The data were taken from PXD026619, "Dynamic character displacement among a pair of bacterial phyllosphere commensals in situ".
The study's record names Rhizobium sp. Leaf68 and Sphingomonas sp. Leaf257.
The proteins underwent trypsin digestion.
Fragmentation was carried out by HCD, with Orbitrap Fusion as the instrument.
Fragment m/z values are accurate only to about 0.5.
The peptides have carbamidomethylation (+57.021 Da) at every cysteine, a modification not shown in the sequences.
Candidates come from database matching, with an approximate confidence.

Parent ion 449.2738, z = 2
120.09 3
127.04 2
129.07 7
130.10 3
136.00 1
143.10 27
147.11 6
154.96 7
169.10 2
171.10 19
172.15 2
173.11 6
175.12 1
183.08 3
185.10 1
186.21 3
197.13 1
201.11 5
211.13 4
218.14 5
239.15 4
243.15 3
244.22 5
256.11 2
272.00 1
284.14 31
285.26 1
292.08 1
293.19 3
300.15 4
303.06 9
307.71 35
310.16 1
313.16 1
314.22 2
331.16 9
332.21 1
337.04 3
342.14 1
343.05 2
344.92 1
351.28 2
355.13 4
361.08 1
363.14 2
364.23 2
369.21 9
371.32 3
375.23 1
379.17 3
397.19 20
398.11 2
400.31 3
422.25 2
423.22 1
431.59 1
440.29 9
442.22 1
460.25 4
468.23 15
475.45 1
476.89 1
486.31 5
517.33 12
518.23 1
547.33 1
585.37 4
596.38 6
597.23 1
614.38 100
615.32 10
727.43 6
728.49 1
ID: GLIPGELAK
Probability correct: 99%
Mods: none
Mass error: -0.1 ppm
Explained intensity: 63%
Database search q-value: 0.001
Fragment assignments:
129.07	y1-H2O+
143.10	a2+
147.11	y1+
171.10	b2+
201.11	y2-NH3+
218.14	y2+
256.11	a3+
284.14	b3+
307.71	y6++
331.16	y3+
440.29	precursor-H2O++
460.25	y4+
517.33	y5+
518.23	y5+ M+1
596.38	y6-H2O+
597.23	y6-H2O+ M+1
614.38	y6+
615.32	y6+ M+1
727.43	y7+
728.49	y7+ M+1